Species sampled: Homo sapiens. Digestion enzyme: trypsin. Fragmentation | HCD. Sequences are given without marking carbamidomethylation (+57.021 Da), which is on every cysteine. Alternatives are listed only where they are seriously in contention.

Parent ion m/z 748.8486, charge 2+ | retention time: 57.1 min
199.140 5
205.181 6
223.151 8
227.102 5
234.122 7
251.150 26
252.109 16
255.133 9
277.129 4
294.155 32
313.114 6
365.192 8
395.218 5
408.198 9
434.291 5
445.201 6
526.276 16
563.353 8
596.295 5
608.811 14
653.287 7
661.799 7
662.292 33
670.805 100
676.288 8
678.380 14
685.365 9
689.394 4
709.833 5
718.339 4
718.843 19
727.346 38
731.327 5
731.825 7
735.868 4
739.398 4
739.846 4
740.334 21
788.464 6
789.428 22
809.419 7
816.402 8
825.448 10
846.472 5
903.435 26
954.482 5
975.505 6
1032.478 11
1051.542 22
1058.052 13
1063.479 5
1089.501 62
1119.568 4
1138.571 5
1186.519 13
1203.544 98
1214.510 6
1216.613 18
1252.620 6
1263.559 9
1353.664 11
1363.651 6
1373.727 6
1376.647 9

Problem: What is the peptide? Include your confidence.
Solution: [+43.0058]-IHNGESMSYLFR
Probability: 99%

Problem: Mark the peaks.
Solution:
m/z 252.11: internal-HN
m/z 294.16: b2
m/z 408.20: b3
m/z 653.29: b11-NH3++
m/z 661.80: b11++
m/z 662.29: y11-NH3++
m/z 670.81: y11++
m/z 685.37: y5
m/z 739.85: precursor-H2O++
m/z 740.33: precursor-NH3++
m/z 816.40: y6
m/z 903.44: y7
m/z 1032.48: y8
m/z 1089.50: y9
m/z 1186.52: y10-NH3
m/z 1203.54: y10

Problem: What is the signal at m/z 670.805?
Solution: The annotation at m/z 670.805 is y11++, which stands for the last 11 residues (HNGESMSYLFR), charge 2+.

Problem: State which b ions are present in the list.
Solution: b2, b3 and b11.